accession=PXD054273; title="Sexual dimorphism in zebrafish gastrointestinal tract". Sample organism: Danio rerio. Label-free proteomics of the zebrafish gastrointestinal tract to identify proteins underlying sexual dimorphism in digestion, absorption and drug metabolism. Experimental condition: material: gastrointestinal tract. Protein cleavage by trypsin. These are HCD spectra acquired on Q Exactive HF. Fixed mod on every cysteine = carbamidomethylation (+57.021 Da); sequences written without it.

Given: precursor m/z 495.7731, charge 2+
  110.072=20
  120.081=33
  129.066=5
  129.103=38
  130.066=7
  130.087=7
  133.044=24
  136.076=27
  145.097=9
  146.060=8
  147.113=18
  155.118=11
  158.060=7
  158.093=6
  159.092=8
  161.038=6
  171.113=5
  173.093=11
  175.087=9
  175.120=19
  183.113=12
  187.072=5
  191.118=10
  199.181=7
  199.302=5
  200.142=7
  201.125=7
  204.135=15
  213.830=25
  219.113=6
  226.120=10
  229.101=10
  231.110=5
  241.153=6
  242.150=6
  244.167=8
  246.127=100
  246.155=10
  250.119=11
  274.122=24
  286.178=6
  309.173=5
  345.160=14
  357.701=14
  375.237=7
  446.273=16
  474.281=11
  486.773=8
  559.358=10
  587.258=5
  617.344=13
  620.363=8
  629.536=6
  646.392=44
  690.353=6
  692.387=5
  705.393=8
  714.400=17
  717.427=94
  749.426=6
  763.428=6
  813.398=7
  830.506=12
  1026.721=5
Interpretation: CLASLASLR, 0.99
Theoretical neutral mass: 989.5328 Da | Precursor error: -1.2 ppm | Bonds covered: 7 of 8 | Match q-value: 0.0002 | From protein: Interleukin enhancer-binding factor 3a (ilf3a, F1QZW7) | Residues: 279-287 | Taxon: Danio rerio | Stretches of unproven order: S7-L8
Ion assignments: 175.120 y1+ +R, 375.237 y3+ +SL, 446.273 y4+ +A, 559.358 y5+ +L, 646.392 y6+ +S, 717.427 y7+ +A, 830.506 y8+ +L, 274.122 b2+ +CL, 345.160 b3+ +A, 158.093 y1-NH3+, 133.044 a1+, 246.127 a2+, 486.773 p-H2O++, 183.113 int(SL-H2O), 201.125 int(SL)